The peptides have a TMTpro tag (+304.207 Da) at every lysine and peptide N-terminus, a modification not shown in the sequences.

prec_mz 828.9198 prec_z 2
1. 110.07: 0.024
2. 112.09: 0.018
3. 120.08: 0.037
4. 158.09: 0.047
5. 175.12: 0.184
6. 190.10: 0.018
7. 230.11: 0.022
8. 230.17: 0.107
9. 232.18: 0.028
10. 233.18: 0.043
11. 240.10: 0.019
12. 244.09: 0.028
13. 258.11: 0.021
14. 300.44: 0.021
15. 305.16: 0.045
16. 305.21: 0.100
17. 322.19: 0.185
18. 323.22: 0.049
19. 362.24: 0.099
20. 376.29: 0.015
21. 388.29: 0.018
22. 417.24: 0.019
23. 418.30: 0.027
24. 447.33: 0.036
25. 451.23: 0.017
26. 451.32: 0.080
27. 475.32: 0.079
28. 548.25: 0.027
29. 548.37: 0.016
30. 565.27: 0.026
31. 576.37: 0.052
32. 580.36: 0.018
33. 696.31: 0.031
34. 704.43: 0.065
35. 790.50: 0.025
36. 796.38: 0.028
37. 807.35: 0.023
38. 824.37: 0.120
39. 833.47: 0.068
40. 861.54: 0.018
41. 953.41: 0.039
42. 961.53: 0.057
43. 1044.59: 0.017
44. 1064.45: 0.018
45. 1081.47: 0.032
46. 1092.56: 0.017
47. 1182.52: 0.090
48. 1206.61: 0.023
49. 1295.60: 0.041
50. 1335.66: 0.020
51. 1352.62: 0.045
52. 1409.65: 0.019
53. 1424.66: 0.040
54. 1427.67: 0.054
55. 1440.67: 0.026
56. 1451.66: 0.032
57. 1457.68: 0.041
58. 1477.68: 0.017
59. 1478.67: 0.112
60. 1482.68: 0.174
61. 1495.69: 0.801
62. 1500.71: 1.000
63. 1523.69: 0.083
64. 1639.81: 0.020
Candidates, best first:
* GITQEQMNEFR - confident
Formula: C64[13C]7H114N18[15N]2O23S; Theoretical neutral mass: 1655.8262 Da; Cleavages seen: 10 of 10; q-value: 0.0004; Source protein: Alpha-actinin-2 (ACTN2, P35609)
What each peak is: y1 +R = 175.12; y2 +F = 322.19; y3 +E = 451.23; y4 +N = 565.27; y5 +M = 696.31; y6 +Q = 824.37; y7 +E = 953.41; y8 +Q = 1081.47; y9 +T = 1182.52; y10 +I = 1295.60; b1 +G = 362.24; b2 +I = 475.32; b3 +T = 576.37; b4 +Q = 704.43; b5 +E = 833.47; b6 +Q = 961.53; b7 +M = 1092.56; b8 +N = 1206.61; b9 +E = 1335.66; y1-NH3 = 158.09; y2-NH3 = 305.16; y4-NH3 = 548.25; y6-NH3 = 807.35; y8-NH3 = 1064.45; a2 = 447.33; a3 = 548.37; immonium R-NH3 = 112.09; immonium F = 120.08; tag ion = 305.21

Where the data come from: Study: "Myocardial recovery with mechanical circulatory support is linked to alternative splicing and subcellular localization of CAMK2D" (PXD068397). Source organism: Homo sapiens. Peptides were produced with trypsin as the protease. The peptides were measured on Q Exactive HF-X. Peaks come from MaxQuant's processed lists, in which most multiply charged fragments are given as 1+.